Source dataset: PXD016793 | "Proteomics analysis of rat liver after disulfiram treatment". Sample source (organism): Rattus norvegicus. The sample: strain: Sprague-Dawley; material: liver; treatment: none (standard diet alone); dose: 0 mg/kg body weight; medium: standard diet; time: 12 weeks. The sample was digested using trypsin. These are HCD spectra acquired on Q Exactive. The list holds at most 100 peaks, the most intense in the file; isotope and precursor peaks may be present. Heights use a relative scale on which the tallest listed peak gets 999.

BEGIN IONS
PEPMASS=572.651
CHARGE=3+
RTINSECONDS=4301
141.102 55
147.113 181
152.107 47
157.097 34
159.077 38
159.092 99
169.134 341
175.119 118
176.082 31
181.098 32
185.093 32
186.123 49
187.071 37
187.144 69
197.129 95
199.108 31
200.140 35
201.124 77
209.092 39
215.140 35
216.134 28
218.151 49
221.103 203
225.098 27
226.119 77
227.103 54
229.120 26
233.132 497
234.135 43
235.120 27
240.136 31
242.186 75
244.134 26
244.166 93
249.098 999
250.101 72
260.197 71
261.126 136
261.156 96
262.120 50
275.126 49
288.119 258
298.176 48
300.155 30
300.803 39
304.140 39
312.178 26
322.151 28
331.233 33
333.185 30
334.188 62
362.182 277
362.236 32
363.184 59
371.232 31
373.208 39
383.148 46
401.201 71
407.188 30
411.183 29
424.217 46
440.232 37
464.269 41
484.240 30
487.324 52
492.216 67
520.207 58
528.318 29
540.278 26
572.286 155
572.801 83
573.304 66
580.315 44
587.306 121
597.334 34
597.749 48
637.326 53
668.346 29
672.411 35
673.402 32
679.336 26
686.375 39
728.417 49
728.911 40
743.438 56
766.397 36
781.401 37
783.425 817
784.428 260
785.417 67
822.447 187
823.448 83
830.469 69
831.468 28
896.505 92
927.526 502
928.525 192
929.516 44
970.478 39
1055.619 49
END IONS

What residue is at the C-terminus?
Lysine, K.

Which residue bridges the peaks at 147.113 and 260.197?
gap=113.084; residue=leucine or isoleucine (L/I); residue mass=113.084

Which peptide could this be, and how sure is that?
#1 M(ox)ITGEIKPSAGQVQLK, firm, 99%

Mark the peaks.
147.113 [y1]; 260.197 [y2]; 487.324 [y4]; 244.166 [y4++]; 672.411 [y6]; 743.438 [y7]; 830.469 [y8]; 927.526 [y9]; 464.269 [y9++]; 1055.619 [y10]; 528.318 [y10++]; 728.417 [y14++]; 261.126 [b2]; 785.417 [b15++]; 242.186 [y2-H2O]; 371.232 [y3-NH3]; 197.129 [b2-CH4SO]; 298.176 [b3-CH4SO]; 484.240 [b5-CH4SO]; 233.132 [a2]; 288.119 [TGE internal]; 300.155 [GEI internal]; 401.201 [ITGE internal]; 540.278 [PSAGQV internal]; 234.135 [a2 M+1]; 831.468 [y8 M+1]; 928.525 [y9 M+1]

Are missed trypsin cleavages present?
No.

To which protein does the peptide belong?
ATP-binding cassette, subfamily A (ABC1), member 8a (Abca8a, D3ZCF8), residues 1338 to 1353 (other genes whose proteins hold it: 1).